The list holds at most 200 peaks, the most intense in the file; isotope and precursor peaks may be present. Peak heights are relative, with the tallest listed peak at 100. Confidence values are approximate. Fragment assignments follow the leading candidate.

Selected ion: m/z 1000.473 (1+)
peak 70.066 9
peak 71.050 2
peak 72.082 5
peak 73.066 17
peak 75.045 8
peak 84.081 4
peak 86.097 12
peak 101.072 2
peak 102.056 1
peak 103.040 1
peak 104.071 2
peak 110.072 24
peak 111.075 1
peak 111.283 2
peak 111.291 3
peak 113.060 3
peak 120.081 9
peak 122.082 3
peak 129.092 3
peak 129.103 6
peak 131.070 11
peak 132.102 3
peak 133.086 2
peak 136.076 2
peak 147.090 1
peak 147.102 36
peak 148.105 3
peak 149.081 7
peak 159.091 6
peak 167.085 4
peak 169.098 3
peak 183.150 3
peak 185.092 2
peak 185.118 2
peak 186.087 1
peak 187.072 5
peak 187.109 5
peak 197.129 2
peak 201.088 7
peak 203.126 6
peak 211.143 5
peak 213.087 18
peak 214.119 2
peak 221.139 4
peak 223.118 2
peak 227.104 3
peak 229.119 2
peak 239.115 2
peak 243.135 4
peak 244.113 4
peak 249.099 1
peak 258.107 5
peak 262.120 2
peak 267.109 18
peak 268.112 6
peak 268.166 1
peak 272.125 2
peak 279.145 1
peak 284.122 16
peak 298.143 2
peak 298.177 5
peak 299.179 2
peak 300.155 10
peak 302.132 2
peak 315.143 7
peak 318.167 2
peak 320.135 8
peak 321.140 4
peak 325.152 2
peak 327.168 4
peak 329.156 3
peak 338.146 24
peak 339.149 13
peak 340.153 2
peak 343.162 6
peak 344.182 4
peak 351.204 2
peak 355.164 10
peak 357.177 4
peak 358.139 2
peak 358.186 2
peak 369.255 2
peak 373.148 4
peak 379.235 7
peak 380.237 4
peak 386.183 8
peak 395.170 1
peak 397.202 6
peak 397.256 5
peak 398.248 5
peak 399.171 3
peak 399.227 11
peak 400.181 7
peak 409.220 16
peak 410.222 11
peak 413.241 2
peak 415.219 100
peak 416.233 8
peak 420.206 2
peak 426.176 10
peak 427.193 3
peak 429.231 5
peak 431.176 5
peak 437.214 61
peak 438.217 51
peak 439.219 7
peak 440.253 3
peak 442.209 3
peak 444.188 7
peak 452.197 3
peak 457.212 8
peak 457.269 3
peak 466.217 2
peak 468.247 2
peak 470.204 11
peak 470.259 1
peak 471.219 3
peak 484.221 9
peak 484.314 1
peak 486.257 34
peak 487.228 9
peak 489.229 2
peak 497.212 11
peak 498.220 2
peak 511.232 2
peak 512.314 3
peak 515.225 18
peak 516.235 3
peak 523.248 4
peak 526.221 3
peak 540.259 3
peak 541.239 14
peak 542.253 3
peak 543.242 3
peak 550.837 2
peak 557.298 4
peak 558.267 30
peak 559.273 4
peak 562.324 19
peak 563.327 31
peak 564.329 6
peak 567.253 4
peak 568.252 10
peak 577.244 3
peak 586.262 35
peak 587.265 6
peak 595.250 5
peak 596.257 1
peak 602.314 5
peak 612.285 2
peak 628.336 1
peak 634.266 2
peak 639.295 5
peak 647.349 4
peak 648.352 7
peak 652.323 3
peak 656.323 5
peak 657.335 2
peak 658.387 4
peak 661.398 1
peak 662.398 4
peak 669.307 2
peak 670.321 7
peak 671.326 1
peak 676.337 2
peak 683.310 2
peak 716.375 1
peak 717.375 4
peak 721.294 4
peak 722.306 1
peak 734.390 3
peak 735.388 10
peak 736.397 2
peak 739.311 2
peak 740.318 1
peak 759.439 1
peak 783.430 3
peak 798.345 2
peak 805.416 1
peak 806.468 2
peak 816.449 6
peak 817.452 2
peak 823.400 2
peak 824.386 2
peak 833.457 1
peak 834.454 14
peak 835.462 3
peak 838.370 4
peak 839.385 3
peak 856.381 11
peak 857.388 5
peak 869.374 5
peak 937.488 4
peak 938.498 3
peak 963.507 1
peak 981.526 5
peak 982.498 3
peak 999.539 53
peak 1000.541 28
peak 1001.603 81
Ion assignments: 132.102 y1, 318.167 y3, 415.219 y4, 486.257 y5, 557.298 y6, 201.088 b2, 258.107 b3, 444.188 b4, 515.225 b5, 586.262 b6, 683.310 b7, 798.345 b8, 869.374 b9, 300.155 y3-18, 468.247 y5-18, 497.212 b5-18, 568.252 b6-18, 487.228 a5, 558.267 a6, 284.122 int APD, 315.143 int GWA, 355.164 int AAPD, 373.148 int EGW, 386.183 int GWAA, 70.066 imm(P), 86.097 imm(L/I), 102.056 imm(E), 159.091 imm(W), 498.220 b5-18 M+1, 559.273 a6 M+1, 587.265 b6 M+1
Peptide: AEGWAAPDAL
Confidence in the match: 99%
Modifications: none
Calculated mass: 999.4662 Da
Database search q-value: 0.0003
From protein: Neurogenic locus notch homolog protein 1 (NOTCH1, P46531)
Taxon: Homo sapiens
Precursor neutral mass: 999.466 Da
Order not fixed by the main ion series: A1-E2

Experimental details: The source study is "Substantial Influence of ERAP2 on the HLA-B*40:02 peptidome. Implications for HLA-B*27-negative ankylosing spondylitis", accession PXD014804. The specimen is from Homo sapiens. No enzymatic digestion preceded the measurement of these peptides. Mass spectrometer Q Exactive, fragmentation HCD.